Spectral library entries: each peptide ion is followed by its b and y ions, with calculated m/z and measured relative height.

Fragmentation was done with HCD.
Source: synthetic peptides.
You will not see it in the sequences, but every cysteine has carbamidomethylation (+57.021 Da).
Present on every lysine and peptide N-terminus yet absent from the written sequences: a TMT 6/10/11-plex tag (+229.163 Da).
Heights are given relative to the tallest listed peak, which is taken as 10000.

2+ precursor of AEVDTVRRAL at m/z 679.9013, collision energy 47
132.102   700 y1; 203.139   600 y2; 301.207   5298 b1; 358.232   800 y6^2+; 359.240   5298 y3; 430.250   8799 b2; 500.785   700 b7^2+; 515.341   800 y4;
529.318   2700 b3; 578.835   600 b8^2+; 614.354   100 b9^2+; 614.410   200 y5; 644.345   10000 b4; 715.457   2400 y6; 745.393   3301 b5; 844.461   1000 b6;
1000.562   600 b7

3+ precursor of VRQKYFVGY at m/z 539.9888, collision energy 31
182.081   7925 y1; 239.103   8115 y2; 243.174   944 b2^2+; 329.239   566 b1; 338.171   944 y3; 485.832   944 b4^2+; 567.363   2264 b5^2+; 640.898   10000 b6^2+;
645.364   1321 y8^2+; 690.432   6040 b7^2+; 718.943   7168 b8^2+; 1005.561   944 y6; 1133.619   944 y7

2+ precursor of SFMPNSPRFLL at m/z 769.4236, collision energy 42
132.102   100 y1; 245.186   400 y2; 317.202   5801 b1; 392.254   200 y3; 464.271   7900 b2; 548.355   200 y4; 573.800   2400 b8^2+; 595.311   10000 b3;
645.408   2400 y5; 647.334   200 b9^2+; 692.364   300 b4; 703.876   200 b10^2+; 732.440   1000 y6; 806.407   2800 b5; 846.483   500 y7; 893.439   2500 b6;
943.536   3601 y8; 990.492   200 b7; 1074.576   1100 y9; 1221.645   1200 y10

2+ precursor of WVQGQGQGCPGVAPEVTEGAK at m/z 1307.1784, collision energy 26
376.276   4199 y1; 416.250   2600 b1; 447.313   1300 y2; 504.334   4700 y3; 515.318   3301 b2; 633.377   1400 y4; 643.377   3401 b3; 700.398   1300 b4;
734.425   2900 y5; 828.457   2800 b5; 833.493   1899 y6; 1013.537   3000 b7; 1059.588   10000 y8; 1130.625   6001 y9; 1230.589   5498 b9; 1383.768   4700 y12;
1483.731   3201 b12; 1554.768   2000 b13; 1600.820   1200 y14